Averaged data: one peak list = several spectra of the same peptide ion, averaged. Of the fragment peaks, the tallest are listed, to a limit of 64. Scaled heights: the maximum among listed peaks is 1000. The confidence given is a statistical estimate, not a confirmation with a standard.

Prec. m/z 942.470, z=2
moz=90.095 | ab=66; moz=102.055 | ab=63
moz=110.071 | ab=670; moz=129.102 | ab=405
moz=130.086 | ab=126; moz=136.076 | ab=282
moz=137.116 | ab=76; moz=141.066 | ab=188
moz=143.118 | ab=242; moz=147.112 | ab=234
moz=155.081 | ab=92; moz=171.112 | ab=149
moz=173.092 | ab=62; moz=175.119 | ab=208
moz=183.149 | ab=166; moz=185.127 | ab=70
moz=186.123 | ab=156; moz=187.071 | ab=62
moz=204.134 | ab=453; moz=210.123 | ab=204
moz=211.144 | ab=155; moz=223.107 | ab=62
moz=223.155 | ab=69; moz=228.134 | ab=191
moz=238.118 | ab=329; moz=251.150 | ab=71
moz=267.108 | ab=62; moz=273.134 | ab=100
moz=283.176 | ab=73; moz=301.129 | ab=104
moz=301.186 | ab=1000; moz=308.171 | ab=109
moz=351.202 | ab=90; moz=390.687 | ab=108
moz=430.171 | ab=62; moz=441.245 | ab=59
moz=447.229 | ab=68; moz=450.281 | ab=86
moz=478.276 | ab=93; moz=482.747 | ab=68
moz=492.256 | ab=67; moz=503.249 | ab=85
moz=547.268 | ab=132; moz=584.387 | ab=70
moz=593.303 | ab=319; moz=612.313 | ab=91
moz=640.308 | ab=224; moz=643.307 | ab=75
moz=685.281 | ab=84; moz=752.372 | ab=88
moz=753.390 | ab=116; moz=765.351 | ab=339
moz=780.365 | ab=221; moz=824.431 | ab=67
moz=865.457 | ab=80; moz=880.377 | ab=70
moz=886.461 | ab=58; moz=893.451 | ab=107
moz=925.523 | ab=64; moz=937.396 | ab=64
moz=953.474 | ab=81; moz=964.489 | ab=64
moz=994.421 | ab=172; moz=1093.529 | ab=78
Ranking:
* [Carbamidomethyl]-GMPLYEHIAELNGTPGK - outside chance, 30%
* GMPLYEH[Carbamidomethyl]IAELNGTPGK - outside chance, 30%
* GM[Carbamidomethyl]PLYEHIAELNGTPGK - outside chance, 25%
Positional isomers that this scan does not fully resolve.
Protein: Enolase (eno, P0A6P9)
Taxon: Escherichia coli
Fragment ions, assuming the first:
| m/z | ion |
|---|---|
| 301.186 | y3 |
| 110.071 | imm H |
| 204.134 | y2 |
| 129.102 | y1-H2O |
| 136.076 | imm Y |
| 147.112 | y1 |
| 640.308 | int(PLYEH) |
| 186.123 | y2-H2O |
| 130.086 | y1-NH3 |
| 753.390 | int(PLYEHI) |
| 503.249 | int(PLYE) |
| 283.176 | y3-H2O |
| 102.055 | imm E |
| 430.171 | int(YEH) |
| 441.245 | y5-H2O |
| 886.461 | y9 |

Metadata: The sample originates from Escherichia coli. The fragments were produced by HCD.